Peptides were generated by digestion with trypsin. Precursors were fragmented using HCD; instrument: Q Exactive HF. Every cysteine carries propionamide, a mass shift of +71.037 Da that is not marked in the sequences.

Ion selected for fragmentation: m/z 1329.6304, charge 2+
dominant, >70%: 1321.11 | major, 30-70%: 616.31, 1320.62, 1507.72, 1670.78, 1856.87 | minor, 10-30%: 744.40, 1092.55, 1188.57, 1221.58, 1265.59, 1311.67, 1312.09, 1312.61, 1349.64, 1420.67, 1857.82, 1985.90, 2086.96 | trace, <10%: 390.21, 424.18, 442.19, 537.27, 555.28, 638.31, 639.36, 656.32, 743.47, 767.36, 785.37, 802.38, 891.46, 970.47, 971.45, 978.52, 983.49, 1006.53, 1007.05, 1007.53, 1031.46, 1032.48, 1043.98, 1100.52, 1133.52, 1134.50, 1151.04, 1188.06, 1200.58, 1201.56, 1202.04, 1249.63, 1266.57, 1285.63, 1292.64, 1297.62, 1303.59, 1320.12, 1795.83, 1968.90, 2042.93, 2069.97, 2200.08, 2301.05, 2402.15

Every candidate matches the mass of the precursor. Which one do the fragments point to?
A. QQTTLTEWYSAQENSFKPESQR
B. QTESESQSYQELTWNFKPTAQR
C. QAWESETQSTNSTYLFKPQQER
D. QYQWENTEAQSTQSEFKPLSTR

Choice A, QQTTLTEWYSAQENSFKPESQR.

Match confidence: 99%
Explained peaks: parent-NH3++ = 1321.11 | y5+ = 616.31 | parent-H2O++ = 1320.62 | y13+ = 1507.72 | y14+ = 1670.78 | y15+ = 1856.87 | y17+ = 2086.96 | y16+ = 1985.90 | y12+ = 1420.67 | y6+ = 744.40 | y9+ = 1092.55 | y11+ = 1349.64 | y10+ = 1221.58 | y21++ = 1265.59 | y3+ = 390.21 | y8+ = 978.52 | b5-NH3+ = 555.28 | b8-NH3+ = 971.45 | y20++ = 1201.56 | y19+ = 2301.05 | b9-NH3+ = 1134.50 | y17++ = 1043.98 | b6-NH3+ = 656.32 | y19++ = 1151.04 | y7+ = 891.46 | b17+ = 2042.93 | y20+ = 2402.15 | b7-NH3+ = 785.37 | y18++ = 1100.52 | b9-H2O+ = 1133.52 | b4-NH3+ = 442.19 | b7+ = 802.38 | b8-H2O+ = 970.47 | y16-NH3+ = 1968.90